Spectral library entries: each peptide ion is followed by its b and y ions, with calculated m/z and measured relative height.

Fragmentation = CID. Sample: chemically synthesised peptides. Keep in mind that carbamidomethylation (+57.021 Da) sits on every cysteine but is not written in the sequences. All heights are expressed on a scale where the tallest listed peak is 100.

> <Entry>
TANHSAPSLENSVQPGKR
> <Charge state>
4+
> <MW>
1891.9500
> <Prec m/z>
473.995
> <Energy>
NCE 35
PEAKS
173.0921  3 <b2>;
175.1190  1 <y1>;
212.6006  1 <b4(2+)>;
229.1477  4 <y4(2+)>;
291.6352  7 <b6(2+)>;
293.1770  2 <y5(2+)>;
295.8349  2 <y8(3+)>;
338.8491  3 <y9(3+)>;
340.1616  5 <b7(2+)>;
342.7112  4 <y6(2+)>;
360.2354  1 <y3>;
376.5438  7 <y10(3+)>;
383.6776  5 <b8(2+)>;
386.2272  9 <y7(2+)>;
405.5544  1 <y11(3+)>;
424.1939  3 <b4>;
437.9054  100 <y12(3+)>;
440.2196  8 <b9(2+)>;
443.2487  45 <y8(2+)>;
457.2881  15 <y4>;
461.5844  7 <y13(3+)>;
490.5951  1 <y14(3+)>;
504.7409  8 <b10(2+)>;
507.7700  45 <y9(2+)>;
511.2259  1 <b5>;
536.2814  2 <y15(3+)>;
561.7623  10 <b11(2+)>;
564.3120  21 <y10(2+)>;
573.6201  2 <b17(3+)>;
574.2957  28 <y16(3+)>;
582.2631  28 <b6>;
585.3467  6 <y5>;
597.9747  5 <y17(3+)>;
605.2784  7 <b12(2+)>;
607.8280  20 <y11(2+)>;
654.8126  2 <b13(2+)>;
656.3544  41 <y12(2+)>;
735.3890  2 <y14(2+)>;
766.3478  4 <b8>;
767.3682  2 <b15(2+)>;
879.4319  3 <b9>

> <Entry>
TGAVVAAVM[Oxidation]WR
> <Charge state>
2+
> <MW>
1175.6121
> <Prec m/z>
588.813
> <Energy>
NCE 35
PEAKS
175.1190  3 <y1>;
230.1135  13 <b3>;
329.1819  27 <b4>;
361.1983  19 <y2>;
424.7260  1 <y7(2+)>;
428.2504  33 <b5>;
474.2602  4 <y8(2+)>;
499.2875  20 <b6>;
508.2337  31 <y3>;
509.7787  4 <y9(2+)>;
570.3246  30 <b7>;
607.3021  45 <y4>;
669.3930  20 <b8>;
678.3392  52 <y5>;
749.3763  100 <y6>;
816.4284  15 <b9>;
848.4447  67 <y7>;
947.5131  7 <y8>;
1002.5077  9 <b10>;
1018.5502  1 <y9>

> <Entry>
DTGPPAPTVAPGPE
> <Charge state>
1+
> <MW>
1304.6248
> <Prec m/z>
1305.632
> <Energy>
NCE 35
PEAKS
399.1874  5 <y4>;
470.2245  6 <y5>;
539.2460  3 <b6>;
737.3464  3 <b8>;
767.3934  28 <y8>;
836.4149  33 <b9>;
838.4305  1 <y9>;
907.4520  100 <b10>;
935.4833  3 <y10>;
1004.5048  3 <b11>;
1032.5360  40 <y11>;
1061.5262  10 <b12>;
1089.5575  31 <y12>;
1158.5790  3 <b13>;
1190.6052  3 <y13>

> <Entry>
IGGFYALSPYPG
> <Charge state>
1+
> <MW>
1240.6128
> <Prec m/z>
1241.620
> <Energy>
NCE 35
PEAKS
433.2082  5 <y4>;
520.2402  16 <y5>;
538.2660  1 <b5>;
609.3031  15 <b6>;
633.3243  7 <y6>;
704.3614  11 <y7>;
722.3872  16 <b7>;
809.4192  17 <b8>;
867.4247  7 <y8>;
906.4720  5 <b9>;
1069.5353  100 <b10>;
1071.5145  4 <y10>;
1128.5360  1 <y11>;
1166.5880  4 <b11>

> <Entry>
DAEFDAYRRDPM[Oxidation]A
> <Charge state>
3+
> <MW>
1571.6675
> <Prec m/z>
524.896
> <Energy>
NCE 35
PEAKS
187.0713  10 <b2>;
316.1139  7 <b3>;
334.1431  7 <y3>;
381.1898  2 <y6(2+)>;
463.1823  7 <b4>;
484.7090  2 <b8(2+)>;
498.2400  8 <y8(2+)>;
555.7535  11 <y9(2+)>;
605.2712  2 <y5>;
620.2731  7 <b10(2+)>;
629.2877  59 <y10(2+)>;
649.2464  2 <b6>;
668.7994  1 <b11(2+)>;
693.8090  100 <y11(2+)>;
729.3275  3 <y12(2+)>;
742.3171  8 <b12(2+)>

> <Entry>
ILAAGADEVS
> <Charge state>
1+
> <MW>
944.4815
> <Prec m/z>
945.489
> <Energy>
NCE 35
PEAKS
426.2711  2 <b5>;
497.3082  5 <b6>;
577.2464  2 <y6>;
612.3351  6 <b7>;
648.2835  8 <y7>;
719.3206  8 <y8>;
741.3777  22 <b8>;
840.4462  100 <b9>

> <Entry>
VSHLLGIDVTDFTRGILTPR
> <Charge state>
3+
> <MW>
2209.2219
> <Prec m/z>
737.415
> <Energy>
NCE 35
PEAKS
272.1717  2 <y2>;
324.1666  8 <b3>;
373.2194  6 <y3>;
437.2507  11 <b4>;
486.3035  2 <y4>;
530.8167  11 <y9(2+)>;
550.3348  17 <b5>;
588.3302  2 <y10(2+)>;
607.3562  4 <b6>;
638.8541  3 <y11(2+)>;
656.4090  3 <y6>;
688.3882  7 <y12(2+)>;
699.8668  2 <b13(2+)>;
720.4403  11 <b7>;
745.9017  6 <y13(2+)>;
777.9174  2 <b14(2+)>;
802.4437  15 <y14(2+)>;
806.4281  1 <b15(2+)>;
830.9545  57 <y15(2+)>;
835.4672  3 <b8>;
862.9702  5 <b16(2+)>;
887.4965  100 <y16(2+)>;
919.5121  9 <b17(2+)>;
934.5356  3 <b9>;
944.0386  46 <y17(2+)>;
970.0360  6 <b18(2+)>;
1012.5680  4 <y18(2+)>;
1150.6102  2 <b11>

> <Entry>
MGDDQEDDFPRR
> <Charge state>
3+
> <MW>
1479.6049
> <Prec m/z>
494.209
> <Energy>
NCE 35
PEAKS
189.0692  2 <b2>;
214.6400  1 <y3(2+)>;
288.1743  10 <y4(2+)>;
304.0962  2 <b3>;
345.6877  4 <y5(2+)>;
403.2012  3 <y6(2+)>;
419.1231  3 <b4>;
467.7225  5 <y7(2+)>;
531.7518  8 <y8(2+)>;
575.3412  5 <y4>;
589.2653  11 <y9(2+)>;
646.7787  21 <y10(2+)>;
675.2895  100 <y11(2+)>;
676.2243  18 <b6>;
791.2512  1 <b7>;
906.2782  2 <b8>

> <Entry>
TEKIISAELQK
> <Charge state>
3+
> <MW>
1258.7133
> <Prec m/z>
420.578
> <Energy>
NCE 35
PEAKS
147.1128  8 <y1>;
180.0999  2 <b3(2+)>;
194.6314  2 <y3(2+)>;
231.0975  19 <b2>;
236.6419  4 <b4(2+)>;
259.1526  3 <y4(2+)>;
275.1714  7 <y2>;
293.1840  20 <b5(2+)>;
294.6712  24 <y5(2+)>;
336.7000  19 <b6(2+)>;
338.1872  42 <y6(2+)>;
359.1925  17 <b3>;
372.2185  20 <b7(2+)>;
388.2554  49 <y3>;
394.7292  12 <y7(2+)>;
436.7398  14 <b8(2+)>;
451.2713  2 <y8(2+)>;
472.2766  56 <b4>;
493.2819  10 <b9(2+)>;
515.3188  91 <y9(2+)>;
517.2980  100 <y4>;
557.3112  10 <b10(2+)>;
579.8401  35 <y10(2+)>;
585.3607  35 <b5>;
588.3351  46 <y5>;
672.3926  9 <b6>;
675.3672  70 <y6>;
743.4298  7 <b7>;
788.4512  2 <y7>;
872.4724  6 <b8>;
901.5353  2 <y8>

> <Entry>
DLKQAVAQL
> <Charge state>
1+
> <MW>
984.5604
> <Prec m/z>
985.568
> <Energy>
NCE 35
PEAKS
357.2133  1 <b3>;
485.2718  9 <b4>;
501.3031  1 <y5>;
556.3090  11 <b5>;
629.3617  10 <y6>;
655.3774  42 <b6>;
726.4145  40 <b7>;
757.4567  19 <y7>;
854.4730  100 <b8>;
870.5407  25 <y8>

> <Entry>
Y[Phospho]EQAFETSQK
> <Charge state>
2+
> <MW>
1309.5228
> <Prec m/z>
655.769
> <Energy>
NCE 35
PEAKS
275.1714  2 <y2>;
362.2034  21 <y3>;
373.0795  31 <b2>;
463.2511  49 <y4>;
469.7325  7 <y8(2+)>;
501.1381  28 <b3>;
534.2538  2 <y9(2+)>;
572.1752  65 <b4>;
592.2937  100 <y5>;
719.2437  57 <b5>;
739.3621  90 <y6>;
810.3992  79 <y7>;
848.2863  37 <b6>;
938.4578  53 <y8>;
949.3339  17 <b7>;
1036.3660  4 <b8>;
1164.4246  11 <b9>